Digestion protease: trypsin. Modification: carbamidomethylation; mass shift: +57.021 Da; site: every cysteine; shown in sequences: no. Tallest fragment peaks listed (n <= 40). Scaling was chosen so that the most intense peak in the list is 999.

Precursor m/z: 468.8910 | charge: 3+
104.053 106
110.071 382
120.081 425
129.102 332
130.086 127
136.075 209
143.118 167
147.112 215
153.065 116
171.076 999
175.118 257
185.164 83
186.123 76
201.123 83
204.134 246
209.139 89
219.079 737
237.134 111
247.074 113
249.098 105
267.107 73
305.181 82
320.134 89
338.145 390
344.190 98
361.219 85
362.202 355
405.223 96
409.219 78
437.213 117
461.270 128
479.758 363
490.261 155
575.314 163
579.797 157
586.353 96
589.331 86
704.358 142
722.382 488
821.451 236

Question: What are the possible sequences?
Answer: DMAEHVFNVGTGK
Confidence in the match: confident

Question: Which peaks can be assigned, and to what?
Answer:
104.053 M immonium
110.071 H immonium
120.081 F immonium
129.102 y1-H2O
130.086 y1-NH3
147.112 y1
186.123 y2-H2O
204.134 y2
209.139 internal HV-CO
219.079 a2
237.134 internal HV
247.074 b2
249.098 internal EH-H2O
267.107 internal EH
305.181 y3
320.134 internal AEH-H2O
338.145 internal AEH
344.190 y4-H2O
362.202 y4
437.213 internal AEHV
461.270 y5
479.758 y9^2
575.314 y6
579.797 y11^2
722.382 y7
821.451 y8

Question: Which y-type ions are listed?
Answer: y1, y2, y3, y4, y5, y6, y7, y8, y9 and y11.

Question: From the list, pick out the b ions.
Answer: b2.

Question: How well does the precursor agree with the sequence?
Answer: Calc. m/z 468.8907, error +0.6 ppm.